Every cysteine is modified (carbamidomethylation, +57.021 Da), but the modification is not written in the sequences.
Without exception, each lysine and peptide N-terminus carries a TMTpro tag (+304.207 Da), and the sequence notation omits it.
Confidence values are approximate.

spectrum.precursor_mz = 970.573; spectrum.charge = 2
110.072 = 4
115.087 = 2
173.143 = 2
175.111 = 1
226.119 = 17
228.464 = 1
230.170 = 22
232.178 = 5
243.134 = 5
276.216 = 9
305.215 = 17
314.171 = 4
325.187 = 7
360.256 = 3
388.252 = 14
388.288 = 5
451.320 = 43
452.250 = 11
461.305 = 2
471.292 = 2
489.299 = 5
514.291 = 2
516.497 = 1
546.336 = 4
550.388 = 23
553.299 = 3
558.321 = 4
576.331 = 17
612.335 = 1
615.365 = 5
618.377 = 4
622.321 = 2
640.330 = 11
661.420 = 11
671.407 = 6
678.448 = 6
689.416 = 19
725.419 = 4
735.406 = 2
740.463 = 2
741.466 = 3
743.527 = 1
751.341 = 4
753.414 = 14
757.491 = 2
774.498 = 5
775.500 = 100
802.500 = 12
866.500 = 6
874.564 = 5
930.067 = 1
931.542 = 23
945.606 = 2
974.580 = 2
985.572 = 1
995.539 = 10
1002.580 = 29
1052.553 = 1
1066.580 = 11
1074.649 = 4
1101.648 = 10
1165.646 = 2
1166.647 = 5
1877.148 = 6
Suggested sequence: M[Oxidation]TSILEAVPQVK
Confidence: 99%
Mods: oxidation on M1
Calculated mass: 1939.1309 Da
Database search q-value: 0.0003
Species: Homo sapiens
Neutral mass: 1939.131 Da
Explained peaks: 226.119 int(PQ), 243.134 int(LE), 305.215 whole tag, 314.171 int(LEA), 325.187 int(VPQ), 451.320 y1+, 452.250 b1+, 489.299 b2-CH4SO+, 550.388 y2+, 553.299 b2+, 576.331 b3-CH4SO+, 612.335 a3+, 622.321 b3-H2O+, 640.330 b3+, 661.420 y3-NH3+, 678.448 y3+, 689.416 b4-CH4SO+, 725.419 a4+, 735.406 b4-H2O+, 753.414 b4+, 757.491 y4-H2O+, 775.500 y4+, 802.500 b5-CH4SO+, 866.500 b5+, 874.564 y5+, 931.542 b6-CH4SO+, 945.606 y6+, 995.539 b6+, 1002.580 b7-CH4SO+, 1066.580 b7+, 1074.649 y7+, 1101.648 b8-CH4SO+, 1165.646 b8+

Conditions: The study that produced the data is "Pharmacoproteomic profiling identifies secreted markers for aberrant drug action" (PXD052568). Organism of origin: Homo sapiens. Sample conditions: strain: HepaRG. Cleaved with trypsin.